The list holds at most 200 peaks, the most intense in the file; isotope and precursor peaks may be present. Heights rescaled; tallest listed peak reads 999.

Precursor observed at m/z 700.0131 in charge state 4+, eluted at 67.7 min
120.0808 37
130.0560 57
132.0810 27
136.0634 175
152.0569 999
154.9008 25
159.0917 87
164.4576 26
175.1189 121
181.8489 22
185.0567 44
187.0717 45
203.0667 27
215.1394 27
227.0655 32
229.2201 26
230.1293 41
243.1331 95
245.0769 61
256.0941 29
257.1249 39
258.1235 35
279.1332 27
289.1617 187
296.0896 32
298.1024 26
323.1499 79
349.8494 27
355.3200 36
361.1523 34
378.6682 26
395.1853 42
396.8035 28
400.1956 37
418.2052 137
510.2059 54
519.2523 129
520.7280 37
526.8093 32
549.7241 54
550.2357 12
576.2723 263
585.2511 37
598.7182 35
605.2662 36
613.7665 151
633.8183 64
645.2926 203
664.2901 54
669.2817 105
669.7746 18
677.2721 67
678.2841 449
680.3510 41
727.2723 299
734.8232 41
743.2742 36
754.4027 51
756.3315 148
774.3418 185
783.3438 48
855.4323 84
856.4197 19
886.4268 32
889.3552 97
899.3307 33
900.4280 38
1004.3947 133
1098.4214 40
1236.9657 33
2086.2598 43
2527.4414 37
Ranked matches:
* WAHDKFS[Phospho]GEEGEIEDDES[Phospho]GTENR (firm, 99%)
Mods: phosphorylation on S7 and phosphorylation on S18; Theoretical neutral mass: 2796.0226 Da; Precursor error: +0.3 ppm; Cleavages seen: 10 of 22; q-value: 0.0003; Protein match: Thyroid hormone receptor-associated protein 3 (THRAP3, Q9Y2W1); Neutral mass: 2796.023 Da; Order taken from the database: W1-A2, K5-E12, I13-E17
Ion assignments: F immonium = 120.0808 | W immonium = 159.0917 | y1 = 175.1189 | internal GE = 187.0717 | internal EI-CO = 215.1394 | internal ED-H2O = 227.0655 | a2 = 230.1293 | internal EI = 243.1331 | internal ED = 245.0769 | b2 = 258.1235 | y2 = 289.1617 | y6-H3PO4++ = 323.1499 | b3 = 395.1853 | y3-H2O = 400.1956 | y3 = 418.2052 | b4 = 510.2059 | y4 = 519.2523 | b9-H3PO4++ = 520.7280 | y5 = 576.2723 | b10-H3PO4++ = 585.2511 | b11-H3PO4++ = 613.7665 | y6-H3PO4 = 645.2926 | b12-H3PO4++ = 678.2841 | b12++ = 727.2723 | b13-H3PO4++ = 734.8232 | y6 = 743.2742 | y7-H3PO4 = 774.3418 | y8-H3PO4 = 889.3552 | y9-H3PO4 = 1004.3947

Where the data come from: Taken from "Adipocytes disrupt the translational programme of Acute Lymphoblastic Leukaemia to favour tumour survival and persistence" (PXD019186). Organism(s): Homo sapiens. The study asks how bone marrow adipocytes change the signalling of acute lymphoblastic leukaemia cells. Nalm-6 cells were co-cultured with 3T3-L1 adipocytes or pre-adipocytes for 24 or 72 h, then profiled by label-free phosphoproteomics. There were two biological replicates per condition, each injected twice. Conditions of this sample: strain: Nalm-6; material: leukaemia cells isolated from co-culture; health: acute lymphoblastic leukaemia; medium: RPMI 1640 with 10% FBS; extract: phosphopeptides (TiO2 enrichment). Digestion: trypsin. Acquisition instrument: Q Exactive.